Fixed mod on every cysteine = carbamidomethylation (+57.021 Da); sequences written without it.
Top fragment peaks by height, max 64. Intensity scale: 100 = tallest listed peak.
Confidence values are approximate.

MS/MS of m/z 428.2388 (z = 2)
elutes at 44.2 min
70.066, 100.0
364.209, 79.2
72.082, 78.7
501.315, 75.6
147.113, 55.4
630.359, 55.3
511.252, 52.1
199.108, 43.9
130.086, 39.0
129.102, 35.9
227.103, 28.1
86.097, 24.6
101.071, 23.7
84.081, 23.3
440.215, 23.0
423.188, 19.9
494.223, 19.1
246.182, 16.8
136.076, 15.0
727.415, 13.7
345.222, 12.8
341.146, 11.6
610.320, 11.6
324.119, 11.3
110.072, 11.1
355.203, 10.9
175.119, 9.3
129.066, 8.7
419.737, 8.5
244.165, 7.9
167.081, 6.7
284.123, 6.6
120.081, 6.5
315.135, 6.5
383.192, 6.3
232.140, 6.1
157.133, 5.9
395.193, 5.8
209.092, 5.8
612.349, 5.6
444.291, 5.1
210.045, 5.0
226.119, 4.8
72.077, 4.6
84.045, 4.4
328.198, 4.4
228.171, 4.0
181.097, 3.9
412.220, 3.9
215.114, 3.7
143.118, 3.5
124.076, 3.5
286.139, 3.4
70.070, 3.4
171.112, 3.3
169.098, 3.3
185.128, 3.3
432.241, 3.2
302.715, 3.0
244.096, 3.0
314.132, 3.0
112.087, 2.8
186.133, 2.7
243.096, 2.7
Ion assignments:
ion	m/z
y_1 +R	175.119
y_2 +G	232.140
y_3 +L	345.222
y_4 +V	444.291
y_5 +G	501.315
y_6 +E	630.359
y_7 +P	727.415
y_7(2+)	364.209
b_2 +GA	129.066
b_3 +P	226.119
b_6 +EGV	511.252
y_2-NH3	215.114
y_3-NH3	328.198
y_6-H2O	612.349
y_7-H2O(2+)	355.203
a_2	101.071
internal LG-CO	143.118
internal AP	169.098
internal LG	171.112
internal PE-CO	199.108
internal PE-H2O	209.092
internal PE	227.103
internal PEG	284.123
internal EGV	286.139
internal PEGV	383.192
imm(P)	70.066
imm(V)	72.082
imm(E-H2O)	84.045
imm(L/I)	86.097
imm(R-NH3)	112.087
Best match: GAPEGVLGR
How sure: 99%
Modified residues: none
Formula: C36H62N12O12
Precursor mass error: +2.4 ppm
Explained intensity: 64%
From protein: Calcium-transporting ATPase (sca-1, G5EEK8)
Position in protein: 517-525
Protein's organism: Caenorhabditis elegans
Residues whose order the peaks leave open: G1-A2

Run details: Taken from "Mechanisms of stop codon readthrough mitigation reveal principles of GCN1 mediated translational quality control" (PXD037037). Species in the dataset: Caenorhabditis elegans and Homo sapiens. Protein digestion was performed with trypsin. The measurements used Q Exactive HF as the mass spectrometer and HCD for fragmentation.